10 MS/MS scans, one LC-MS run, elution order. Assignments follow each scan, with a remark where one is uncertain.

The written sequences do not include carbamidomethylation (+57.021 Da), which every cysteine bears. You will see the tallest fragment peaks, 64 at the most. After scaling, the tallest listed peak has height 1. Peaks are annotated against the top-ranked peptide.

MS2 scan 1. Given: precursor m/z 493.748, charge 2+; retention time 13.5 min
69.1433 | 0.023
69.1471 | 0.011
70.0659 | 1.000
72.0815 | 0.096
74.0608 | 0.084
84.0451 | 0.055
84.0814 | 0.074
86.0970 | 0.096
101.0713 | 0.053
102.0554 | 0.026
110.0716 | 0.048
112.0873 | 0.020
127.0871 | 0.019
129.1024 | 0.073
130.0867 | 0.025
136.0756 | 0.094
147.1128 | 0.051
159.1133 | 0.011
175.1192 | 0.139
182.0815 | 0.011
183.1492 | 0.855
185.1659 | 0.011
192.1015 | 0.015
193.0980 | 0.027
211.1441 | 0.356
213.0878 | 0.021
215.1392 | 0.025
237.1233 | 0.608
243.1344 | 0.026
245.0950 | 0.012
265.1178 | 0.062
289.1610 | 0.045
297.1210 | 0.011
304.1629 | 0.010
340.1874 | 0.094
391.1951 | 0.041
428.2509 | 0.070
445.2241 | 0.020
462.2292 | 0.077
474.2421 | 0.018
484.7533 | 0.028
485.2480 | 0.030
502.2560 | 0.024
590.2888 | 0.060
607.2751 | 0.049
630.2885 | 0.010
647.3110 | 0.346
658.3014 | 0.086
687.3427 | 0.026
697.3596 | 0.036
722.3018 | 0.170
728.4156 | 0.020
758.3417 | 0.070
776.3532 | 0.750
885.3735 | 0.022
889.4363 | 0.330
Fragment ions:
P immonium: 70.0659
a2: 183.1492
y7: 776.3532
b2: 211.1441
y6: 647.3110
y8: 889.4363
y1: 175.1192
L/I immonium: 86.0970
b3: 340.1874
y4: 462.2292
y7-H2O: 758.3417
y5: 590.2888
E-H2O immonium: 84.0451
Q immonium: 101.0713
y3: 391.1951
internal LE: 243.1344
E immonium: 102.0554
internal LE-CO: 215.1392
y8 2+: 445.2241
R-NH3 immonium: 112.0873
y2: 304.1629
y6-NH3: 630.2885
Best candidate: PLEGQASER (confident, 99%)
Cleavages seen: 8 of 8 | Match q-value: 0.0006 | Source protein: Sec-independent protein translocase protein TatA (tatA, A0A3G8M3N6)

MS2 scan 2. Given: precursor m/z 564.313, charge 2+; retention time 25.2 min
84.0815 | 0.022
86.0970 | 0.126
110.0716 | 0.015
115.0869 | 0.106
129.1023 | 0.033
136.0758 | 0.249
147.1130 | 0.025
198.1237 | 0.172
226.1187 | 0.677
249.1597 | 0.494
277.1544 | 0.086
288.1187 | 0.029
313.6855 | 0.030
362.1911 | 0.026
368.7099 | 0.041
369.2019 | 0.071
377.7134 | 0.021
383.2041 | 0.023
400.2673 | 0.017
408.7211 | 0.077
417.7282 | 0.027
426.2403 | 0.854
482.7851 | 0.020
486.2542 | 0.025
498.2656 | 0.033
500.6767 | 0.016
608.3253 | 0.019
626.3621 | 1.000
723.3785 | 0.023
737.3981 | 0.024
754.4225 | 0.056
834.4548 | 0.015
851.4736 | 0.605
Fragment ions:
y5: 626.3621
y7 2+: 426.2403
internal PQ: 226.1187
y7: 851.4736
a2: 249.1597
Y immonium: 136.0758
internal PQ-CO: 198.1237
L/I immonium: 86.0970
b2: 277.1544
y6-NH3 2+: 369.2019
y6: 754.4225
y6-H2O 2+: 368.7099
y1-H2O: 129.1023
y5 2+: 313.6855
y7-NH3 2+: 417.7282
y1: 147.1130
y6-NH3: 737.3981
internal PER: 383.2041
K-NH3 immonium: 84.0815
y6 2+: 377.7134
y8 2+: 482.7851
y3: 400.2673
y7-NH3: 834.4548
Best candidate: YIPQPERPK (confident, 99%)
Cleavages seen: 6 of 8 | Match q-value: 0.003

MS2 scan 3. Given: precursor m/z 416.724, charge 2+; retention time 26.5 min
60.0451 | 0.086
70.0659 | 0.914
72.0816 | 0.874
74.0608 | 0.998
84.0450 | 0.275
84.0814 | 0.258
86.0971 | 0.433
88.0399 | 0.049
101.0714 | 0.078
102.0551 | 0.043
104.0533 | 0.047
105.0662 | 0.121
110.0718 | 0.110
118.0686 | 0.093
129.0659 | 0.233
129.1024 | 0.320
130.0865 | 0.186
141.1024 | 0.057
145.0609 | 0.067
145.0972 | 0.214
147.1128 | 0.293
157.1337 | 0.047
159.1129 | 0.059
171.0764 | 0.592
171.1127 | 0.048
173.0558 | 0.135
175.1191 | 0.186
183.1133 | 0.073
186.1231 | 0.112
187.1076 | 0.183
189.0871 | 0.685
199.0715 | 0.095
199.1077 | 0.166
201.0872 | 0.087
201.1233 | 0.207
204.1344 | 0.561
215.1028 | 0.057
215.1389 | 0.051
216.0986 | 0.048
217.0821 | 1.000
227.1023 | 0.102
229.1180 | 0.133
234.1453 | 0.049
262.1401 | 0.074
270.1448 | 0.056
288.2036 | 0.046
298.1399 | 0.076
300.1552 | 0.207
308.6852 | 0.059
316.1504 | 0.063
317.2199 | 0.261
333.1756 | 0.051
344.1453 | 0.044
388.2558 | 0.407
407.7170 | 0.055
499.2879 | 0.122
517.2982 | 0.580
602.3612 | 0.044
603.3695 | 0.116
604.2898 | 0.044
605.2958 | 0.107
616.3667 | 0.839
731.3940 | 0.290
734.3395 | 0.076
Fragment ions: no assignments
Best candidate: unassigned

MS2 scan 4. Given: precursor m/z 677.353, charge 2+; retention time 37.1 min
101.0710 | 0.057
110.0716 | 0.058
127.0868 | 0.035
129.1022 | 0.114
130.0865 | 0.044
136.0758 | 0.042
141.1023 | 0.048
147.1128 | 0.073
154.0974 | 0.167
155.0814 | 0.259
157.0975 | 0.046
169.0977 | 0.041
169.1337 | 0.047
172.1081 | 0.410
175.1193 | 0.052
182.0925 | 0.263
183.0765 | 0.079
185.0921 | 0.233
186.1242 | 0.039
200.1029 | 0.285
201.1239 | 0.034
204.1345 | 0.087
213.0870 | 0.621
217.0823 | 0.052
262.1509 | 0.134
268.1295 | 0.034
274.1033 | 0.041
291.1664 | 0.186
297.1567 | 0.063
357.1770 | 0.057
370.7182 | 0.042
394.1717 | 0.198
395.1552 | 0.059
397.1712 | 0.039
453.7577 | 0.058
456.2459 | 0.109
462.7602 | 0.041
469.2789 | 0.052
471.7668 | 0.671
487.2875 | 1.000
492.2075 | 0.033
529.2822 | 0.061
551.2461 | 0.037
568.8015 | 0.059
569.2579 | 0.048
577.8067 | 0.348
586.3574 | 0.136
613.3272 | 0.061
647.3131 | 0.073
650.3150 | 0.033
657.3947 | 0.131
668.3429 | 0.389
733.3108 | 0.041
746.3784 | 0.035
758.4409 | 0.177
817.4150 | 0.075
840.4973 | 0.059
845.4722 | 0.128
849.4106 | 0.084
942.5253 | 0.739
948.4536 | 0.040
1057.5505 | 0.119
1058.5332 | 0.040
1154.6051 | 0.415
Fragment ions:
y5: 487.2875
y10: 942.5253
y10 2+: 471.7668
internal PD: 213.0870
y12: 1154.6051
a2: 172.1081
p-H2O 2+: 668.3429
y12 2+: 577.8067
b2: 200.1029
b2-H2O: 182.0925
internal PS: 185.0921
b4-H2O: 394.1717
y8: 758.4409
y6: 586.3574
y7: 657.3947
y9: 845.4722
y11: 1057.5505
y1-H2O: 129.1022
internal PSTAV: 456.2459
y2: 204.1345
b9-H2O: 849.4106
b2-NH3: 183.0765
y1: 147.1128
b3: 297.1567
y13 2+: 613.3272
y11 2+: 529.2822
b4-NH3: 395.1552
y12-H2O 2+: 568.8015
a1: 101.0710
internal PSTA: 357.1770
internal PDPSTA: 569.2579
internal AP-CO: 141.1023
internal PS-CO: 157.0975
y1-NH3: 130.0865
y8-H2O 2+: 370.7182
y10-H2O 2+: 462.7602
internal AP: 169.0977
y2-H2O: 186.1242
internal PDPS: 397.1712
b5-NH3: 492.2075
Best candidate: QAPDPSTAVP(+15.99)VAGK (unlikely, 30%)

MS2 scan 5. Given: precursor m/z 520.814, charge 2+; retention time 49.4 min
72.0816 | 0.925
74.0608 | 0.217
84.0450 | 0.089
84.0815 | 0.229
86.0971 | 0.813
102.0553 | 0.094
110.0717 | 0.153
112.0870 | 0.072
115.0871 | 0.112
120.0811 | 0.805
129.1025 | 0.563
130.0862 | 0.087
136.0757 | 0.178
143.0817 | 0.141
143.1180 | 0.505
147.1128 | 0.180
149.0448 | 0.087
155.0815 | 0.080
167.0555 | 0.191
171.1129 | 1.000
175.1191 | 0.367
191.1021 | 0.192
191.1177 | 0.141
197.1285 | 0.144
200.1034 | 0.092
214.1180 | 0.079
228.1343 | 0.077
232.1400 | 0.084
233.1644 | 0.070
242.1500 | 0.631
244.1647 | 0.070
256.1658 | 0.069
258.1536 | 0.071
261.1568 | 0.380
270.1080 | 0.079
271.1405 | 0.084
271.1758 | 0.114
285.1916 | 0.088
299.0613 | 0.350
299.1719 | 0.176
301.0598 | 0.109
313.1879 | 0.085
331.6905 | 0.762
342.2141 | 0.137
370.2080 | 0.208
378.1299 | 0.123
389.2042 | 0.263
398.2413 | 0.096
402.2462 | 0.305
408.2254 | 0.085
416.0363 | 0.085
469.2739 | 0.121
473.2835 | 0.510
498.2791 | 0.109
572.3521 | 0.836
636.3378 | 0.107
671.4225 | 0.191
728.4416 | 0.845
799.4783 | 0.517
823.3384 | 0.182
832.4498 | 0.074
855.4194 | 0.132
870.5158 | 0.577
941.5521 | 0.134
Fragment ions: no assignments
Best candidate: unidentified

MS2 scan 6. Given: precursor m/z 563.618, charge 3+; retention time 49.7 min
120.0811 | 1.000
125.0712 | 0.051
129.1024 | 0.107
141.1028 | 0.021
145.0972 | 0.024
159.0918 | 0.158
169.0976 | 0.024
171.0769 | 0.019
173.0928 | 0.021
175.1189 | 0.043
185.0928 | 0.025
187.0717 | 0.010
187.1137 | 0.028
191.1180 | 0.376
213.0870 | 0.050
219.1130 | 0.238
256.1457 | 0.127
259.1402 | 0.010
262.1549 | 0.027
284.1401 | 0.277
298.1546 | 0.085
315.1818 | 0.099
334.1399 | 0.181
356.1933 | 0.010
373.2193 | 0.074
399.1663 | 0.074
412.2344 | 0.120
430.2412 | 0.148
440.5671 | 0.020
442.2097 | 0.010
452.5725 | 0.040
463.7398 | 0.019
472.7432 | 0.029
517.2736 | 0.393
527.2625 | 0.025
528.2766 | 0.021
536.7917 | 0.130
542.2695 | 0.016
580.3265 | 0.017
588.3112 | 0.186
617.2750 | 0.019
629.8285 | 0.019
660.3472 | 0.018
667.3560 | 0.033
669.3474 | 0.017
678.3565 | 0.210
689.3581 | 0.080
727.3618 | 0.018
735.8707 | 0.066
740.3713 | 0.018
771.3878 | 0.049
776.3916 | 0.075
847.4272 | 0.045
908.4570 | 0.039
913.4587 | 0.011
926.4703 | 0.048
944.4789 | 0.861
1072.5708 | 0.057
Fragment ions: no assignments
Best candidate: unidentified

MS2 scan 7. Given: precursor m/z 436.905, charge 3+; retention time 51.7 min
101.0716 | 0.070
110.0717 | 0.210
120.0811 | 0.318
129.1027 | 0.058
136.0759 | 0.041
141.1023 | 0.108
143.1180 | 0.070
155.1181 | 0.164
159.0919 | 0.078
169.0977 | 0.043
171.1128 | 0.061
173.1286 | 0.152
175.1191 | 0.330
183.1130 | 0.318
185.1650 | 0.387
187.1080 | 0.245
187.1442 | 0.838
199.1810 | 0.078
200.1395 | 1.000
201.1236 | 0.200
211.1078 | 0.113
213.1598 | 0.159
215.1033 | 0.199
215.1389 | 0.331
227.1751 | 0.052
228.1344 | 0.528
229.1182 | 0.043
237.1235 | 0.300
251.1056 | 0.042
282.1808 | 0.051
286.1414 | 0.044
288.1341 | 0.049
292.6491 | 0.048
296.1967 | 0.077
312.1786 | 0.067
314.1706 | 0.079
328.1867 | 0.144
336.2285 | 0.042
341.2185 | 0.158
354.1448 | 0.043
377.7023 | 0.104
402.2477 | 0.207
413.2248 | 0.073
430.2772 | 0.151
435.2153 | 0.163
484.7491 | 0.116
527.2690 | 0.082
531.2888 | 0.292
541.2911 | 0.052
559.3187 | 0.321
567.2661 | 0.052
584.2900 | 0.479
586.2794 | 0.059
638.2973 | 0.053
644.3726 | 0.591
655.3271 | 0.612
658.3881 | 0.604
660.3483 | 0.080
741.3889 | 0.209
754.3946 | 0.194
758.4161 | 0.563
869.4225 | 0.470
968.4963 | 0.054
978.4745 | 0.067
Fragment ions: no assignments
Best candidate: no peptide assigned

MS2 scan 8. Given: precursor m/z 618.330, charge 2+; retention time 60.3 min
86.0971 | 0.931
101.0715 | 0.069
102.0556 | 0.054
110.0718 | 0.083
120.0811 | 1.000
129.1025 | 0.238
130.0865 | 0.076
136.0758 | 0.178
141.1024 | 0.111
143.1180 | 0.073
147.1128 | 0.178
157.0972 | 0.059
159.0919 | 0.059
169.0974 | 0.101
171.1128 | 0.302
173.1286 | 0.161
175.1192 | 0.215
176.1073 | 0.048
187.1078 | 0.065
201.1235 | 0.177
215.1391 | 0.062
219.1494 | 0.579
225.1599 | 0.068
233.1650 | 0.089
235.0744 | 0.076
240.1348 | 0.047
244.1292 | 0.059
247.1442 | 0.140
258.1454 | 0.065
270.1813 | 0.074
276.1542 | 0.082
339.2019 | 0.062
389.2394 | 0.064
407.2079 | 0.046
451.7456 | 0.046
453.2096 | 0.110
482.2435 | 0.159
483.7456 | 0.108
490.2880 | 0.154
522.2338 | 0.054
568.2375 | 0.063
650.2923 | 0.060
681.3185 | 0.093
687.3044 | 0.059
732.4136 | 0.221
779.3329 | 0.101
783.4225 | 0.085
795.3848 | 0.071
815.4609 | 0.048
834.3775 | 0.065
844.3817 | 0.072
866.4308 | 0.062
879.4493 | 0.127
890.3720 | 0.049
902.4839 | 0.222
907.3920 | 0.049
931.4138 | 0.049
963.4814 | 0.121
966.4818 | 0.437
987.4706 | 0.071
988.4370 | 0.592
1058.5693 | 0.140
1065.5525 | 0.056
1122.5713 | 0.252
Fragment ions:
L/I immonium: 86.0971
y8: 966.4818
b2: 171.1128
y10: 1122.5713
y1-H2O: 129.1025
y8-CH4SO: 902.4839
y6: 732.4136
y1: 147.1128
y10-CH4SO: 1058.5693
y7: 879.4493
y8 2+: 483.7456
b8-CH4SO: 783.4225
y2: 276.1542
y1-NH3: 130.0865
b3: 270.1813
a2: 143.1180
y2-H2O: 258.1454
y3: 389.2394
b4-H2O: 339.2019
internal GVS: 244.1292
y9: 1065.5525
E immonium: 102.0556
y8-CH4SO 2+: 451.7456
Best candidate: IGVSM(+15.99)IE(+14.02)SLEK (unlikely, 35%)

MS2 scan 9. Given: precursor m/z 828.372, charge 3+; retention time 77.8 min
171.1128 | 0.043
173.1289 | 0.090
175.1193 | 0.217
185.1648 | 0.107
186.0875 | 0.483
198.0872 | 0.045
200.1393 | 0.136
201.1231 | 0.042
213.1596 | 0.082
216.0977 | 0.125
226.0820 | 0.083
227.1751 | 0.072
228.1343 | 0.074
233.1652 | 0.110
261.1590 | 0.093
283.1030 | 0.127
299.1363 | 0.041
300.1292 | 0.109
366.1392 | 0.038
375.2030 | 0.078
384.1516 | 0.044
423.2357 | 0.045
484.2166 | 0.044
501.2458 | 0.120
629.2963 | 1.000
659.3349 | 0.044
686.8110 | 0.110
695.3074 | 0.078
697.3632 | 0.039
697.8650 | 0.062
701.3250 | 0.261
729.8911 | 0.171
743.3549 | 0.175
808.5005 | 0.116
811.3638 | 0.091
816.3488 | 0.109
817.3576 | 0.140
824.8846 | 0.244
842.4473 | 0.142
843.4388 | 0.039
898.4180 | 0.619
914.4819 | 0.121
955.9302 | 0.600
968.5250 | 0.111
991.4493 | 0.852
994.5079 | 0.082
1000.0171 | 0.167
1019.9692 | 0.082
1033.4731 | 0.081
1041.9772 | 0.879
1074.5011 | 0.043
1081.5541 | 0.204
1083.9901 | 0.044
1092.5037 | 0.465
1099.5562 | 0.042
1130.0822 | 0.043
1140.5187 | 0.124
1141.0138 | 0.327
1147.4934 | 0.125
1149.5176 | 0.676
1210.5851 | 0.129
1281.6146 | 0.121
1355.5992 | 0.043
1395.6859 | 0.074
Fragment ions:
y10 2+: 629.2963
y17 2+: 1041.9772
y16 2+: 991.4493
y19 2+: 1149.5176
y14 2+: 898.4180
y15 2+: 955.9302
b2: 186.0875
y18 2+: 1092.5037
y19-NH3 2+: 1141.0138
y5: 701.3250
y13 2+: 824.8846
y1: 175.1193
y12 2+: 743.3549
b3-NH3: 283.1030
internal NT: 216.0977
y19-H2O 2+: 1140.5187
y3: 501.2458
y11 2+: 686.8110
b3: 300.1292
y6: 816.3488
internal NT-H2O: 198.0872
b5-H2O: 484.2166
y18-NH3 2+: 1083.9901
b4-NH3: 384.1516
Best candidate: GQNTTADFYIDGVRD(+14.02)DAEYYR (possible, 60%); else GQNTTADFYIDGVR(+14.02)DDAEYYR (unlikely, 20%); else GQNTTADFYIDGVRDD(+14.02)AEYYR (unlikely, 5%)

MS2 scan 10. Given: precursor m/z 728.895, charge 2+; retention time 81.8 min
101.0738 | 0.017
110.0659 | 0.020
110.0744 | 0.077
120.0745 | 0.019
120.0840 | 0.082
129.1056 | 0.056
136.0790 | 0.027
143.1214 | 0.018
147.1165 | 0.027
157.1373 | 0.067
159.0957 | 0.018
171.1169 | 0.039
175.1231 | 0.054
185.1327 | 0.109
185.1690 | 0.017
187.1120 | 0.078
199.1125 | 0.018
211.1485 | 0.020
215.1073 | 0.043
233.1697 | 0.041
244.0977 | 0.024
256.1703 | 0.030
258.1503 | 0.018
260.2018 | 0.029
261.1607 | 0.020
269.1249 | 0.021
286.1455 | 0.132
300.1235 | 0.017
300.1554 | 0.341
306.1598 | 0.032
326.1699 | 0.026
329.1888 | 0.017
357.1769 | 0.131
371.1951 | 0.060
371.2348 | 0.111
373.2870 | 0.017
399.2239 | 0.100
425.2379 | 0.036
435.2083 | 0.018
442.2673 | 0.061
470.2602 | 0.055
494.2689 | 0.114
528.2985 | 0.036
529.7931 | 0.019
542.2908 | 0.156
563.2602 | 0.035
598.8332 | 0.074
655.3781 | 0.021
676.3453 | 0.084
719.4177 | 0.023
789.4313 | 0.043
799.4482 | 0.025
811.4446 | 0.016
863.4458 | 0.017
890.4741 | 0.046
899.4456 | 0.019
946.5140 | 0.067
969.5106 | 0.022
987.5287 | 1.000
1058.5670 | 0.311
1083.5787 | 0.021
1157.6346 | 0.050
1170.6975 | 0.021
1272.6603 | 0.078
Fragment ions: no assignments
Best candidate: no confident match

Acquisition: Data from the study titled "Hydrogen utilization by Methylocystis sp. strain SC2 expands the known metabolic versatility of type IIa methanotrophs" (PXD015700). The sample analysed here came from Methylocystis hydrogenophila. Conditions of this sample: strain: SC2; material: cells. Proteins were digested with trypsin. The mass spectrometer was Q Exactive.